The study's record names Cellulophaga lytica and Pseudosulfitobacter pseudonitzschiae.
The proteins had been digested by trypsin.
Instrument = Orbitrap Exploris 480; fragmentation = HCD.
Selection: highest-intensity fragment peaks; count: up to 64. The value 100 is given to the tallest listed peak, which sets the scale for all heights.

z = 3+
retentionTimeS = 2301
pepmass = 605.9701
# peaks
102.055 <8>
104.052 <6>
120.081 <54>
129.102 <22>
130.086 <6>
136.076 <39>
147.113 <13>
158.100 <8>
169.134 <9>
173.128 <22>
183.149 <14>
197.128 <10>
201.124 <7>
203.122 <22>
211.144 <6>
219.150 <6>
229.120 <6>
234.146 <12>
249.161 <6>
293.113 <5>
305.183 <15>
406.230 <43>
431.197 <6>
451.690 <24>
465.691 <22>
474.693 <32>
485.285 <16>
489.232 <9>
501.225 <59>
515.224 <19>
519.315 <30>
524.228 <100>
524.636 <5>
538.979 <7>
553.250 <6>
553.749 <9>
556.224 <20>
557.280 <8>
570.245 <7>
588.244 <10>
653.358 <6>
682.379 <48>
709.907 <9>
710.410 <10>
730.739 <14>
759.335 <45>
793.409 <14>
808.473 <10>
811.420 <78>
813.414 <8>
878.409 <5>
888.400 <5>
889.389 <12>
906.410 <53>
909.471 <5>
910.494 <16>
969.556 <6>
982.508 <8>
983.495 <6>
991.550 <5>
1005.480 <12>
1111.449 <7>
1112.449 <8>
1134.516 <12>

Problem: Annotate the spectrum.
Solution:
147.113	y1
234.146	y2
305.183	y3
406.230	y4
519.315	y5
682.379	y6
811.420	y7
910.494	y8
557.280	b4
759.335	b6
906.410	b7
1005.480	b8
1134.516	b9
129.102	y1-H2O
130.086	y1-NH3
793.409	y7-H2O
888.400	b7-H2O
889.389	b7-NH3
201.124	int. VE-CO
229.120	int. VE
293.113	int. EY
102.055	Imm-E
120.081	Imm-F
136.076	Imm-Y

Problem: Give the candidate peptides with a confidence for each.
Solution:
- KNWQSDFVEYLTASK 99%